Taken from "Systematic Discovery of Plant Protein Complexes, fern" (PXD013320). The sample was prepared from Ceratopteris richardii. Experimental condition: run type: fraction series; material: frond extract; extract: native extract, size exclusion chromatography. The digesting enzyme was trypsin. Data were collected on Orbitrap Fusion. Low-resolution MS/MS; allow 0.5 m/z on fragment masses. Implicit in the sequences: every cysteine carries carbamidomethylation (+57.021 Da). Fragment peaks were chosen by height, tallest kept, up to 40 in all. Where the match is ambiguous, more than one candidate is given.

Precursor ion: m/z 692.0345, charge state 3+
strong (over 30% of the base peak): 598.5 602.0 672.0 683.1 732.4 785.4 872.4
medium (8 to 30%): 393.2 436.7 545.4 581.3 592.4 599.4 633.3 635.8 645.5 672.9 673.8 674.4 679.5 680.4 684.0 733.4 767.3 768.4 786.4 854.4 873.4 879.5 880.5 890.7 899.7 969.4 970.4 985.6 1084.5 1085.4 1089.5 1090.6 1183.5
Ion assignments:
y7 785.4
y7++ 393.2
y8 872.4
y8++ 436.7
y9 985.6
y11++ 598.5
y12++ 672.0
y16++ 899.7
b5 633.3
b6 732.4
b7 879.5
b9 1089.5
b9++ 545.4
b10++ 602.0
b11++ 645.5
y8-H2O 854.4
b6 13C 733.4
y7 13C 786.4
y8 13C 873.4
b7 13C 880.5
b9 13C 1090.6
Candidates, best first: {"LYNEIVFPILSPNPDTNK": 0.90}
PTMs: none
Chemical formula: C96H148N22O29
Theoretical neutral mass: 2073.0783 Da
Precursor error: +1.6 ppm
Cleavages seen: 7 of 17
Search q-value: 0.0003
Residues whose order the peaks leave open: L1-Y2, N3-I5, P8-I9, P12-K18